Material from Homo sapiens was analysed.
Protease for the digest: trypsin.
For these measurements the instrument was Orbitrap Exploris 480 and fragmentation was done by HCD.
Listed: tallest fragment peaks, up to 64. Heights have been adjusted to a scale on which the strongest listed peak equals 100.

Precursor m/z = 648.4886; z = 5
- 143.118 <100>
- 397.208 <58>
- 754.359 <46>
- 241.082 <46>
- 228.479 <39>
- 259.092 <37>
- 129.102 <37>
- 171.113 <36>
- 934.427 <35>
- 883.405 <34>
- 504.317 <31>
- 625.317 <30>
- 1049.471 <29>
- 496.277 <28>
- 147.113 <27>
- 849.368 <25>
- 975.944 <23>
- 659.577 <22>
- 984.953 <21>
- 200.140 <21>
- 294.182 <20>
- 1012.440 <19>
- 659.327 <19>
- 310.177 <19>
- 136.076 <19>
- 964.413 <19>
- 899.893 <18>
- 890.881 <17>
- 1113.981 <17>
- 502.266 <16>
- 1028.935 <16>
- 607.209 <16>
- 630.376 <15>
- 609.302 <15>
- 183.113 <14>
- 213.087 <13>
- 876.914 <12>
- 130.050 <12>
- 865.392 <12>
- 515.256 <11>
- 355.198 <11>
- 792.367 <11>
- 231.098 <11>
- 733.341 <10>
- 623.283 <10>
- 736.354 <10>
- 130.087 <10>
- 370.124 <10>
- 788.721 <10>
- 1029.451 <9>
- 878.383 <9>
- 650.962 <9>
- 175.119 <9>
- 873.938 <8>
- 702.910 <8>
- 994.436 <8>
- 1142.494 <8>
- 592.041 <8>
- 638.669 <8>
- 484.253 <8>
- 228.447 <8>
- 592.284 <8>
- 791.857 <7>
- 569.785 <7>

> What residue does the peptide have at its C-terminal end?
Lysine, symbol K.

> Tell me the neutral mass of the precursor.
Computed: 3237.407 Da. Method: (m/z − 1.00728) × 5.

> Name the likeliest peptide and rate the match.
AVSDVHAVKEDRENSDDTEEEEEEVSYK
How sure: very high, 99%

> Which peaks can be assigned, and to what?
143.118 -> a2; 397.208 -> y3; 754.359 -> y6; 241.082 -> int EE-H2O; 259.092 -> int EE; 129.102 -> y1-H2O; 171.113 -> b2; 934.427 -> b17^2; 883.405 -> y7; 625.317 -> y5; 1049.471 -> b19^2; 496.277 -> y4; 147.113 -> y1; 975.944 -> b18-H2O^2; 984.953 -> b18^2; 1012.440 -> y8; 310.177 -> y2; 136.076 -> imm(Y); 1113.981 -> b20^2; 609.302 -> b6; 213.087 -> int TE-H2O; 876.914 -> b16^2; 865.392 -> y7-H2O; 231.098 -> int TE; 623.283 -> b17^3; 736.354 -> y6-H2O; 130.087 -> y1-NH3; 994.436 -> y25^3

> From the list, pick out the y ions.
y1, y2, y3, y4, y5, y6, y7, y8 and y25.

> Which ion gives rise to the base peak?
m/z 143.118: a2, the first 2 residues (AV), charge 1+, minus CO.